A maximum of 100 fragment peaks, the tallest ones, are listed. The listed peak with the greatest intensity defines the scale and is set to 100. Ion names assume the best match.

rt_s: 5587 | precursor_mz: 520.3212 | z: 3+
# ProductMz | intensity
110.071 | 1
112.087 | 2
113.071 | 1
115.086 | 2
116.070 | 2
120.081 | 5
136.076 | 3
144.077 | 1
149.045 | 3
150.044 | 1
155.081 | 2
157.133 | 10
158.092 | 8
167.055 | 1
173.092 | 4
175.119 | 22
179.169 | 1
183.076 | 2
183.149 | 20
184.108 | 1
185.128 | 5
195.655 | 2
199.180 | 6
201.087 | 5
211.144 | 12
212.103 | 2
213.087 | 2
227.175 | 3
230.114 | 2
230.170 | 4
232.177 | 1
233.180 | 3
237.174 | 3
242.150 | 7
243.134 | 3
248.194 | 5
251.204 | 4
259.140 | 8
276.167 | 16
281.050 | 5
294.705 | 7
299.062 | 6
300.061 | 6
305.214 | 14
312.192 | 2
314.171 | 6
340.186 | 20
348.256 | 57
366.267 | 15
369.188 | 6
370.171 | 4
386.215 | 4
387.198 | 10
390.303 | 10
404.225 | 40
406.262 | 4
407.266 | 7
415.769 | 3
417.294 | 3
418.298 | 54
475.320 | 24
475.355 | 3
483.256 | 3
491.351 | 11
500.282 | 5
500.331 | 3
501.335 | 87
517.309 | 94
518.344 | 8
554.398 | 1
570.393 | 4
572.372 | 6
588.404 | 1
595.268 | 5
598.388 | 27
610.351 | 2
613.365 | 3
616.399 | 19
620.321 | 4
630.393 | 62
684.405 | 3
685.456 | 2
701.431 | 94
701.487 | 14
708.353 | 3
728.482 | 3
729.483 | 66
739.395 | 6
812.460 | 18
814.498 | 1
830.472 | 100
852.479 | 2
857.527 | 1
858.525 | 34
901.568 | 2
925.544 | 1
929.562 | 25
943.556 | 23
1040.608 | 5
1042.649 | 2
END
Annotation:
y1: 175.119
y2: 276.167
y3: 404.225
y4: 517.309
y5: 630.393
y6: 701.431
y7: 830.472
y8: 943.556
y9: 1040.608
b1: 418.298
b3: 616.399
b4: 729.483
b5: 858.525
b6: 929.562
b7: 1042.649
y1-NH3: 158.092
y2-NH3: 259.140
y3-H2O: 386.215
y3-NH3: 387.198
y4-NH3: 500.282
y5-NH3: 613.365
y6-NH3: 684.405
y7-H2O: 812.460
y8-H2O: 925.544
b2-H2O: 501.335
b3-H2O: 598.388
a1: 390.303
a2: 491.351
a3: 588.404
a4: 701.487
a6: 901.568
int. AL-CO: 157.133
int. EA-CO: 173.092
int. EA-H2O: 183.076
int. PL-CO: 183.149
int. AL: 185.128
int. LL-CO: 199.180
int. EA: 201.087
int. PL: 211.144
int. QT-H2O: 212.103
int. LL: 227.175
int. QT: 230.114
int. LQ: 242.150
int. LE: 243.134
int. TPL: 312.192
int. LEA: 314.171
int. PLE: 340.186
imm. R-NH3: 112.087
intact tag: 305.214
Likeliest peptide: [+304.2071]-LTPLEALLQTR
Confidence: 0.99
Next best: none close
Molecular formula: C64[13C]7H124N16[15N]2O20
Calculated monoisotopic mass: 1557.9415 Da
Share of listed intensity explained: 79%
Cleavages seen: 10 of 10
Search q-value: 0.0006
Source protein: Dual E2 ubiquitin-conjugating enzyme/E3 ubiquitin-protein ligase BIRC6 (Birc6, A0A0G2JZ53)
Location: 1559-1569
Species: Rattus norvegicus
Observed mass: 1557.942 Da
Order not shown by the fragments: none

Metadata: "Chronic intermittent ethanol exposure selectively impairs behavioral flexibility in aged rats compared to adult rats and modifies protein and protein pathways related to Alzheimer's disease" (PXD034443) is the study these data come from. Organism: Rattus norvegicus. The proteins underwent trypsin digestion. The measurements were made on Q Exactive HF.